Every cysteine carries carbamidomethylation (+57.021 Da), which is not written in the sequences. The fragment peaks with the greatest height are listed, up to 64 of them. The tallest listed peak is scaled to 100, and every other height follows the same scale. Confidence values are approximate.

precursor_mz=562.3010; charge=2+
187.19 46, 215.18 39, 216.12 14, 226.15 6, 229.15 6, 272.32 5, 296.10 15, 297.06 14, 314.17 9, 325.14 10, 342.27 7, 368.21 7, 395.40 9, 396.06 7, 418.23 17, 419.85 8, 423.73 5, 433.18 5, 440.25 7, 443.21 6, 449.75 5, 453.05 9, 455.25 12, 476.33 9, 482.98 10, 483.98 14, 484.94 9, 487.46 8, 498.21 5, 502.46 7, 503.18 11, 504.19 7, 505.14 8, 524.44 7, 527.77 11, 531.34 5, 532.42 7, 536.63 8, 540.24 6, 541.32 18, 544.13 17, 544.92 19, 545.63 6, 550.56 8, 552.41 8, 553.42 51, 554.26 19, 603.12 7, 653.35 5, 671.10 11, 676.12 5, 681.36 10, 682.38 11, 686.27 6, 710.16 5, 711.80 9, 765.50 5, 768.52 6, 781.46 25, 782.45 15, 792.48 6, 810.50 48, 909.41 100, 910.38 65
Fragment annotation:
325.14: y3 +DGK(+6.02)
552.41: y5 +VQ
681.36: y6 +E
810.50: y7 +E
909.41: y8 +V
455.25: y8^2
215.18: b2 +TI
314.17: b3 +V
443.21: b4 +E
296.10: b3-H2O
653.35: b6-H2O
781.46: b7-H2O
187.19: a2
553.42: p-H2O^2
782.45: b7-H2O iso1
910.38: y8 iso1
Peptide candidates:
#1 TIVEEVQDGK(+6.02) (0.99)
Mods: a heavy SILAC label on K10 | Theoretical neutral mass: 1122.5864 Da | Error: +0.9 ppm | Bond coverage: 5 of 9 | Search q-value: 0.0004 | Stretches of unproven order: T1-I2, V6-Q7, D8-K10

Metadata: Sample: Mus musculus. Conditions of this sample: treatment: pulsed SILAC heavy lysine diet. Protease: trypsin. The fragmentation method was CID. The fragment scans are low resolution (about ±0.5 m/z).